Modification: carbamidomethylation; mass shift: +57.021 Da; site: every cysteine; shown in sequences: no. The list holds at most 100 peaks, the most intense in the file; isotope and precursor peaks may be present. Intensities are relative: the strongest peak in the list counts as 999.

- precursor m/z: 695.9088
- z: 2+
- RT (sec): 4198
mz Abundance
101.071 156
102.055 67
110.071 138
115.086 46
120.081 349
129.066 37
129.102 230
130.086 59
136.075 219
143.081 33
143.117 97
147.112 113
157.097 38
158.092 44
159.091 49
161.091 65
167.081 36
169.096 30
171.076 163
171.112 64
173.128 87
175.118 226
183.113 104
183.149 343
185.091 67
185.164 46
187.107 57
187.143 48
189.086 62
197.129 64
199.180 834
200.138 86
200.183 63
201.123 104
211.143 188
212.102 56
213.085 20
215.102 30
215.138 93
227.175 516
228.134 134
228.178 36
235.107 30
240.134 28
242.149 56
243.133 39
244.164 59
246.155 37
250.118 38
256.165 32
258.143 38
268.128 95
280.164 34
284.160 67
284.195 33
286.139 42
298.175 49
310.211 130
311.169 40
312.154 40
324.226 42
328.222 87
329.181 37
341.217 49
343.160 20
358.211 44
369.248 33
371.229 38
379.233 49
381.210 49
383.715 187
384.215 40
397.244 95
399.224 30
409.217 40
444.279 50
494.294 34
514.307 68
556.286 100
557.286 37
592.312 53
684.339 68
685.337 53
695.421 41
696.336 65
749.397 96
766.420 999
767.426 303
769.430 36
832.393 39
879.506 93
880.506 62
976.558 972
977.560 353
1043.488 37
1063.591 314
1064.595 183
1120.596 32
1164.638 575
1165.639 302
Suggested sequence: LLTSPIPLFYAR
Confidence: 99%
Competing matches: none found
Modified residues: none; Molecular formula: C68H107N15O16; Calculated monoisotopic mass: 1389.8020 Da; Explained intensity: 74%; Bonds covered: 9 of 11; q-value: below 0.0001; Protein match: Uncharacterized protein (PHATRDRAFT_26635, B7FV45); Protein positions: 299-310; Neutral mass: 1389.803 Da; Stretches of unproven order: P7-L8
Fragment assignments: y1 = 175.118 | y2 = 246.155 | y3 = 409.217 | y4 = 556.286 | y6 = 766.420 | y6(2+) = 383.715 | y7 = 879.506 | y8 = 976.558 | y9 = 1063.591 | y10 = 1164.638 | b2 = 227.175 | b3 = 328.222 | y1-17 = 158.092 | y6-17 = 749.397 | b3-18 = 310.211 | b4-18 = 397.244 | b5-18 = 494.294 | a2 = 199.180 | internal SP-28 = 157.097 | internal TS-28 = 161.091 | internal SP-18 = 167.081 | internal TS-18 = 171.076 | internal PI-28 = 183.149 | internal SP = 185.091 | internal LT-28 = 187.143 | internal TS = 189.086 | internal LT-18 = 197.129 | internal PI = 211.143 | internal LT = 215.138 | internal YA = 235.107 | internal TSP-18 = 268.128 | internal SPI-18 = 280.164 | internal TSP = 286.139 | internal SPI = 298.175 | internal IPL = 324.226 | internal PLF = 358.211 | internal LTSP = 399.224 | internal PLFYA = 592.312 | imm F = 120.081 | imm Y = 136.075 | a2+i = 200.183 | b2+i = 228.178 | y6(2+)+i = 384.215 | y4+i = 557.286 | y6+i = 767.426 | y7+i = 880.506 | y8+i = 977.560 | y9+i = 1064.595 | y10+i = 1165.639

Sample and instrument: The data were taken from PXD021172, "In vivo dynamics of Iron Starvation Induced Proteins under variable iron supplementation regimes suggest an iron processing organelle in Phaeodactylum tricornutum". The sample is from Phaeodactylum tricornutum. Sample details: material: cells. Digest: trypsin. Instrument used: Q Exactive Plus.